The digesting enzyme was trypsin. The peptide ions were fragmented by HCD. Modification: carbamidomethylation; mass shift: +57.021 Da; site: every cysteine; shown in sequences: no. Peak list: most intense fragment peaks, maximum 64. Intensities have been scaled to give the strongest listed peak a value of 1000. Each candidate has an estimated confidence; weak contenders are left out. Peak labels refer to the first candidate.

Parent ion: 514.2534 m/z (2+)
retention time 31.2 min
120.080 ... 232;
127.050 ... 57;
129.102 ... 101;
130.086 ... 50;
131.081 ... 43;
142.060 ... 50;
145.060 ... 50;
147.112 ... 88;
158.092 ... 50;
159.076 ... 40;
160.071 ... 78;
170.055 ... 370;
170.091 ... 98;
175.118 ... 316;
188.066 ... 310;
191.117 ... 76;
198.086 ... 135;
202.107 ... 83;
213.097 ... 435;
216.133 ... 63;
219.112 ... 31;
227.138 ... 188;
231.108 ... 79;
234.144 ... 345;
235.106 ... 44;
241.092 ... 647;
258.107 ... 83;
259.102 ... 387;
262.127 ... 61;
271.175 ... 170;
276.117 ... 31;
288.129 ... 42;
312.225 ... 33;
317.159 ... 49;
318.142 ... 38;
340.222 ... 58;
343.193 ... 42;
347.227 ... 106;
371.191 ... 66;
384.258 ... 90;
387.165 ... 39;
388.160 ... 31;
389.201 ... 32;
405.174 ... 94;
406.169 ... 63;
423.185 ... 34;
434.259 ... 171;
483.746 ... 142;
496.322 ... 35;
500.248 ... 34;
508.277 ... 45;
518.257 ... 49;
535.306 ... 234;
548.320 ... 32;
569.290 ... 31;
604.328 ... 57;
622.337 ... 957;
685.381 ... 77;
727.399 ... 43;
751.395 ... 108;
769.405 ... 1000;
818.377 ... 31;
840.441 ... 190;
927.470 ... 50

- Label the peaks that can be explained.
  120.080 (imm F) | 129.102 (y1-H2O) | 130.086 (y1-NH3) | 131.081 (int(SA-CO)) | 147.112 (y1) | 159.076 (int(SA)) | 160.071 (a2) | 170.055 (b2-H2O) | 188.066 (b2) | 191.117 (int(AF-CO)) | 216.133 (y2-H2O) | 219.112 (int(AF)) | 231.108 (a3) | 234.144 (y2) | 235.106 (int(FS)) | 241.092 (b3-H2O) | 258.107 (int(STS-H2O)) | 259.102 (b3) | 276.117 (int(STS)) | 347.227 (y3) | 388.160 (b4-H2O) | 389.201 (int(STSI)) | 406.169 (b4) | 423.185 (int(FSTS)) | 434.259 (y4) | 535.306 (y5) | 604.328 (y6-H2O) | 622.337 (y6) | 751.395 (y7-H2O) | 769.405 (y7) | 840.441 (y8) | 927.470 (y9)

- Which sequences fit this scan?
  [Carbamyl]-GSAFSTSISK
Assignment confidence: secure, 99%

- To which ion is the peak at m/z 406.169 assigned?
  m/z 406.169 is labelled b4, which refers to the first 4 residues (GSAF), charge 1+.

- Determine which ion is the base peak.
  The signal at m/z 769.405 is annotated y7: the last 7 residues (FSTSISK), charge 1+.